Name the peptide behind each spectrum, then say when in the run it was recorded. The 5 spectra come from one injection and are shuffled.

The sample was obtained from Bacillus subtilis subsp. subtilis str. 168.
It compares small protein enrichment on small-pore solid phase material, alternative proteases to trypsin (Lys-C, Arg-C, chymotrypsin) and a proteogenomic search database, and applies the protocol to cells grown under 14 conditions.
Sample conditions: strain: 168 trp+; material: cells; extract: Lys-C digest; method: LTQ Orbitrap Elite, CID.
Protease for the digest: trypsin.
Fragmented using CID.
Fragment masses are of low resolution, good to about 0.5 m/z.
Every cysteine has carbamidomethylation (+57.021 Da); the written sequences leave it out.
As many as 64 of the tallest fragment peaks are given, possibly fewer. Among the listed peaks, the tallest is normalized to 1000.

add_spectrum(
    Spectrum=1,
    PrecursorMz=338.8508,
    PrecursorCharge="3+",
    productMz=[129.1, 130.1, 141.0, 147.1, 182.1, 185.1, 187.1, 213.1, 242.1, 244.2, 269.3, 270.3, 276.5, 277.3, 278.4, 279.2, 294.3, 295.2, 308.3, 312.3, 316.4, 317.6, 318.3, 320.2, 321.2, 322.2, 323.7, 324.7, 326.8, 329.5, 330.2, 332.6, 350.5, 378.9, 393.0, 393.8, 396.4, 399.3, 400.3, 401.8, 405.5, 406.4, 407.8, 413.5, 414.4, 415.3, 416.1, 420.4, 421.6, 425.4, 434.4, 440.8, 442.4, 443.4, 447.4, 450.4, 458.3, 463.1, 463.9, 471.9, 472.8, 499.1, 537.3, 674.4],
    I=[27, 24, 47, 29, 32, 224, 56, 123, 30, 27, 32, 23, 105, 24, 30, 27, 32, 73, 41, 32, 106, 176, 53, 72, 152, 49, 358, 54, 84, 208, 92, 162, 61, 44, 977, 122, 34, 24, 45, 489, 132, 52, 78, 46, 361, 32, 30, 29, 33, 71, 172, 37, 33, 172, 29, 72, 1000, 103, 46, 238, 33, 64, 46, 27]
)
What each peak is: 147.1 y(1); 537.3 y(4); 674.4 y(5); 401.8 y(6)^2; 458.3 y(7)^2; 213.1 b(2); 185.1 a(2)
Proposed peptide: VLQHFNEK
Confidence in the match: good
RT (min): 15.2

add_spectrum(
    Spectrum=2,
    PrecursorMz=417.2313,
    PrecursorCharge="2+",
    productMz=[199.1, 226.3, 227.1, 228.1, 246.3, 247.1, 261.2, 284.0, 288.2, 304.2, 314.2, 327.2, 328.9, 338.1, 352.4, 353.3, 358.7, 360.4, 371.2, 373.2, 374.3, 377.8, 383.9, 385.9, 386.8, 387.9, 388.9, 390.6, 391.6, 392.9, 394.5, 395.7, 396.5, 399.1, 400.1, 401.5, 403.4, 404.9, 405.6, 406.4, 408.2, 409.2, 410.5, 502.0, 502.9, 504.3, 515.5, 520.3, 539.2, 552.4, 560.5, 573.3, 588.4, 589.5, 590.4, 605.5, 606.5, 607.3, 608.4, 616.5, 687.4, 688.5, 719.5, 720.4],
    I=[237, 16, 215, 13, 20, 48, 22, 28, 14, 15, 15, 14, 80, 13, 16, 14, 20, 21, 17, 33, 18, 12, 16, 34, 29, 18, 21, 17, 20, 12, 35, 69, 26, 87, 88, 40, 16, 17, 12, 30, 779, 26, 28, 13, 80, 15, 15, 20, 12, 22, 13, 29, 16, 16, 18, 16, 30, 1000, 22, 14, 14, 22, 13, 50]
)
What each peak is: 261.2 y(2); 360.4 y(3); 520.3 y(4); 607.3 y(5); 720.4 y(6); 227.1 b(2); 573.3 b(5); 199.1 a(2); 408.2 precursor-H2O^2; 608.4 y(5) 13C
Proposed peptide: LLSCVNK
Confidence in the match: firm
RT (min): 22.7

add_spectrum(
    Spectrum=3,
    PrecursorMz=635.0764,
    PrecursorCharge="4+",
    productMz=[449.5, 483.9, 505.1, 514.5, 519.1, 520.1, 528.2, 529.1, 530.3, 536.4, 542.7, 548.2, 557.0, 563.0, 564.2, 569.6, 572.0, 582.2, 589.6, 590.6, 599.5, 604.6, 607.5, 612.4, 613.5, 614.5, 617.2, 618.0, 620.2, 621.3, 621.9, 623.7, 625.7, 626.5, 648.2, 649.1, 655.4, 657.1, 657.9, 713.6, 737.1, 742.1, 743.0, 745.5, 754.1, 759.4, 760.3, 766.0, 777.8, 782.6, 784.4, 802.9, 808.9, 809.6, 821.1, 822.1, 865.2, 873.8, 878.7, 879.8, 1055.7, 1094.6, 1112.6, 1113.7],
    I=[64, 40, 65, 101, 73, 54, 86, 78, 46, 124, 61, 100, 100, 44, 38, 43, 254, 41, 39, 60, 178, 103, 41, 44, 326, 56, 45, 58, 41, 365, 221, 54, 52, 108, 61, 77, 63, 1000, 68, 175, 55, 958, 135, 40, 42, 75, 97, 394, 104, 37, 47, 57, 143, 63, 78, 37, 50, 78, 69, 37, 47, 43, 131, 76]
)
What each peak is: 536.4 y(9)^2; 572.0 y(10)^2; 621.3 y(11)^2; 657.1 y(12)^2; 713.6 y(13)^2; 742.1 y(14)^2; 777.8 y(15)^2; 766.0 y(21)^3; 808.9 y(22)^3; 528.2 b(9)^2; 1112.6 b(10); 557.0 b(10)^2; 613.5 b(11)^2; 604.6 b(11)-H2O^2; 1113.7 b(10) 13C
Proposed peptide: LEYRGYDSAGIAVANEQGIHVFK
Confidence in the match: firm
RT (min): 87.4

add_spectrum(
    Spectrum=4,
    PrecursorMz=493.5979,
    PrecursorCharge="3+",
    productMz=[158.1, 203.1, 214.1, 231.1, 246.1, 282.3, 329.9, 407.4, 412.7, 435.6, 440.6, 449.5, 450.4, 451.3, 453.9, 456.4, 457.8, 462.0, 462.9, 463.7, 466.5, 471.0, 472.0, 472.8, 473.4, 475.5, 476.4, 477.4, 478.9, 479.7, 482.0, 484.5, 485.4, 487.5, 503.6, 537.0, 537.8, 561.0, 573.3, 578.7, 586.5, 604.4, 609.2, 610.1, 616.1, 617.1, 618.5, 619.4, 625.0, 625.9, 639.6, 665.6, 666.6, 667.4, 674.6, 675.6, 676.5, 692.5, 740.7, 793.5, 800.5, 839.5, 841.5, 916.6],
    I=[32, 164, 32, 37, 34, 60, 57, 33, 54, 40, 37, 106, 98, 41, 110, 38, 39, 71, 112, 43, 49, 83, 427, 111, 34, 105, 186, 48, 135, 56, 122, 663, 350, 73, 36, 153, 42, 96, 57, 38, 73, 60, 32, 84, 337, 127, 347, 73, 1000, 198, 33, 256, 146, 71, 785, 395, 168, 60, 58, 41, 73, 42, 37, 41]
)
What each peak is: 692.5 y(5); 793.5 y(6); 453.9 y(7)^2; 625.0 y(10)^2; 674.6 y(11)^2; 231.1 b(2); 573.3 b(5); 916.6 b(8); 537.0 b(9)^2; 618.5 b(10)^2; 203.1 a(2)
Proposed peptide: MVGRELTERYPK
Confidence in the match: firm
RT (min): 32.8

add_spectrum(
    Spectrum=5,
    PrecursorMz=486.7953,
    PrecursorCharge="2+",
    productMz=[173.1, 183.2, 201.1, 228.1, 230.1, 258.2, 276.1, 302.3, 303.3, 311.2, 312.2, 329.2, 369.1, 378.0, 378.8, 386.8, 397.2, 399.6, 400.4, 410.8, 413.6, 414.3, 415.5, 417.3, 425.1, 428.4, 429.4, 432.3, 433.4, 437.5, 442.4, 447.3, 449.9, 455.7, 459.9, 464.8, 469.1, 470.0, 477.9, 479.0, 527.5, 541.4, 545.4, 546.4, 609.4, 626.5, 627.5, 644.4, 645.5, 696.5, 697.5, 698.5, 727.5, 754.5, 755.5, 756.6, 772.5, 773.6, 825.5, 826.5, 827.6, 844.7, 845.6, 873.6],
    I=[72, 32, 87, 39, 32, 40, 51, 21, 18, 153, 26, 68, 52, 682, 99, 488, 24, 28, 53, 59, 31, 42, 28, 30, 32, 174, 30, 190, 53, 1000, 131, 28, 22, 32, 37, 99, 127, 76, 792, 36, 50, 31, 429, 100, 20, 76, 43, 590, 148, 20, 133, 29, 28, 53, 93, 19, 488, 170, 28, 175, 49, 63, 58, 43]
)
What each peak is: 276.1 y(2); 432.3 y(3); 545.4 y(4); 644.4 y(5); 772.5 y(6); 386.8 y(6)^2; 873.6 y(7); 437.5 y(7)^2; 201.1 b(2); 329.2 b(3); 541.4 b(5); 697.5 b(6); 826.5 b(7); 258.2 y(2)-H2O; 414.3 y(3)-H2O; 754.5 y(6)-H2O; 755.5 y(6)-NH3; 183.2 b(2)-H2O; 311.2 b(3)-H2O; 173.1 a(2); 428.4 b(4) or y(7)-H2O^2; 477.9 precursor-H2O^2; 433.4 y(3) 13C; 546.4 y(4) 13C; 645.5 y(5) 13C; 698.5 b(6) 13C; 756.6 y(6)-NH3 13C; 773.6 y(6) 13C; 827.6 b(7) 13C
Proposed peptide: VTQVLREK
Confidence in the match: firm
RT (min): 13.8